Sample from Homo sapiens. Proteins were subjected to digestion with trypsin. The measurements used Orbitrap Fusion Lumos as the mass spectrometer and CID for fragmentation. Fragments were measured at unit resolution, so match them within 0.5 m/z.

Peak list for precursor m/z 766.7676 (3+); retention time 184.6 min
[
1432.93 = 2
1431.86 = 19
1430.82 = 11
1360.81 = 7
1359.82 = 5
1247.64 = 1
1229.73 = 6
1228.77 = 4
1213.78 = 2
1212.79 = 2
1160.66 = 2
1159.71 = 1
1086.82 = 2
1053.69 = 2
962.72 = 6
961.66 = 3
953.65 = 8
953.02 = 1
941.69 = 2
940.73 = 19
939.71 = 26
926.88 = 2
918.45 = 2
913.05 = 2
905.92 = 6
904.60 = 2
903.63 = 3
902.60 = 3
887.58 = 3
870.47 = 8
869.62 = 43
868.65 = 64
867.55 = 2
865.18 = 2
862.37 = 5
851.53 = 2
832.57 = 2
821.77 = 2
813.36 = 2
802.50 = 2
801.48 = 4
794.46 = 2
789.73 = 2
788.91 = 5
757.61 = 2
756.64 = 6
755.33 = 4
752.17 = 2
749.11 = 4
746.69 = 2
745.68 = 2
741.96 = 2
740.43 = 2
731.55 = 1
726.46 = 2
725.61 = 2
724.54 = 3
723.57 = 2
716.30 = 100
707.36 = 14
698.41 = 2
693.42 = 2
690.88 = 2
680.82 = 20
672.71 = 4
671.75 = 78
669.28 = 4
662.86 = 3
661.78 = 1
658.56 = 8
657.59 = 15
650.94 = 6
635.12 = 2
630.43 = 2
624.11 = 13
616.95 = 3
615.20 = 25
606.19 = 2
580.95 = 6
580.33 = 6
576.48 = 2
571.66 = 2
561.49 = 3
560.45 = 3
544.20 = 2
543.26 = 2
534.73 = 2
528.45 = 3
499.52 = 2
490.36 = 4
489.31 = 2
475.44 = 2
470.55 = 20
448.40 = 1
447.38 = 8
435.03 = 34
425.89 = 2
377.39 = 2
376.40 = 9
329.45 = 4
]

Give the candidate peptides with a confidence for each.
1) [TMT6plex]-NLASWTQESIAPNPLAK[TMT6plex], 99%

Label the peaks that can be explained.
| m/z | ion |
|---|---|
| 329.45 | y4^2 |
| 376.40 | y1 |
| 377.39 | y1 isotope |
| 435.03 | y6^2 |
| 447.38 | y2 |
| 448.40 | y2 isotope |
| 470.55 | y7^2 |
| 528.45 | b3 |
| 560.45 | y3 |
| 561.49 | y9-H2O^2 |
| 615.20 | b9-H2O^2 |
| 624.11 | b9^2 |
| 657.59 | y4 |
| 658.56 | y4 isotope |
| 671.75 | b10-H2O^2 |
| 680.82 | b10^2 |
| 707.36 | b11-H2O^2 or b11-NH3^2 |
| 716.30 | b11^2 |
| 801.48 | b5 |
| 802.50 | b5 isotope |
| 868.65 | y6 |
| 869.62 | y6 isotope |
| 902.60 | b6 |
| 939.71 | y7 |
| 940.73 | y7 isotope |
| 1159.71 | b8 |
| 1229.73 | b9-NH3 |
| 1359.82 | b10 |
| 1430.82 | b11 |

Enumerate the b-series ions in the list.
b3, b5, b6, b8, b9, b10 and b11.

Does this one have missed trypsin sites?
No, none.

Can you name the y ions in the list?
y1, y2, y3, y4, y6 and y7.

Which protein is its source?
Protein OSCP1 (OSCP1, Q8WVF1), residues 277 to 293.